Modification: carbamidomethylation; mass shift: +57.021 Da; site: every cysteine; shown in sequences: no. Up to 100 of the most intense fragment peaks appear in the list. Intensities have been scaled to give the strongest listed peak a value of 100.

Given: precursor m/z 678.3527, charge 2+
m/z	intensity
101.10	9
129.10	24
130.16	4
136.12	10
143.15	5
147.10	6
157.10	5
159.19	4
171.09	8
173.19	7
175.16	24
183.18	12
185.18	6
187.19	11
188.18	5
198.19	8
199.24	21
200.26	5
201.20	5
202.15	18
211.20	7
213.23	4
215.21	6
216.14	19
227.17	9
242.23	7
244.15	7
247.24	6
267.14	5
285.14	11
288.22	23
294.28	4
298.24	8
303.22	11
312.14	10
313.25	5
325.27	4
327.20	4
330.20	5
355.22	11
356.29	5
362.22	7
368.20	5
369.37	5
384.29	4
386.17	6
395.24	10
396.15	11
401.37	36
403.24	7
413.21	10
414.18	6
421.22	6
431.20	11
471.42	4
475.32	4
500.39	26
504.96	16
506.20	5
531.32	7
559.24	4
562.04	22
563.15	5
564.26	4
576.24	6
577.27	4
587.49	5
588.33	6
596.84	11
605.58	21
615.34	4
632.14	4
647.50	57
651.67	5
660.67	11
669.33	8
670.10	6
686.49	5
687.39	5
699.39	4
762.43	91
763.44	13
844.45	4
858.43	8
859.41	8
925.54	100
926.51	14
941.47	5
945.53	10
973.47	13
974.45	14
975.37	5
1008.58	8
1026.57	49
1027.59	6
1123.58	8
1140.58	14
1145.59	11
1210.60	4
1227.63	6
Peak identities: y7 at 925.54 | y6 at 762.43 | y5 at 647.50 | y8 at 1026.57 | y3 at 401.37 | y4 at 500.39 | b2 at 129.10 | y1 at 175.16 | y2 at 288.22 | b3 at 216.14 | y8-H2O²⁺ at 504.96 | y9 at 1140.58 | y7 isotope at 926.51 | y6 isotope at 763.44 | b5 at 431.20 | b5-H2O at 413.21 | b4-H2O at 312.14 | imm Y at 136.12 | a2 at 101.10 | precursor-H2O²⁺ at 669.33 | b3-H2O at 198.19 | y9-NH3 at 1123.58 | y8-H2O at 1008.58 | a5 at 403.24 | b6-H2O at 576.24 | y10 at 1227.63 | y8 isotope at 1027.59 | y1-H2O at 157.10 | b4 at 330.20 | y3-NH3 at 384.29 | y10-NH3 at 1210.60
Possible identities:
* GASNTYDFVIIR (confident, 99%)
Mods: none
Elemental formula: C61H94N16O19
Precursor mass error: +2.0 ppm
Bonds covered: 10 of 11
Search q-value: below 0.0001

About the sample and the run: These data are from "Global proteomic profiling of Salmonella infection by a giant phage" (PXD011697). Species: Salmonella phage SPN3US. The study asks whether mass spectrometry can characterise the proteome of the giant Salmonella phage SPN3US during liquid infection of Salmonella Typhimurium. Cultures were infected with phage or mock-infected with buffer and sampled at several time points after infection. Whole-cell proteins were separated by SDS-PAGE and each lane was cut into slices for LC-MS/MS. Recorded for this sample: material: cells; medium: M9CA medium with glucose. Proteolysis: trypsin. Tandem mass spectra were obtained on Orbitrap Fusion Lumos. Expect fragment mass errors of up to 0.5 m/z.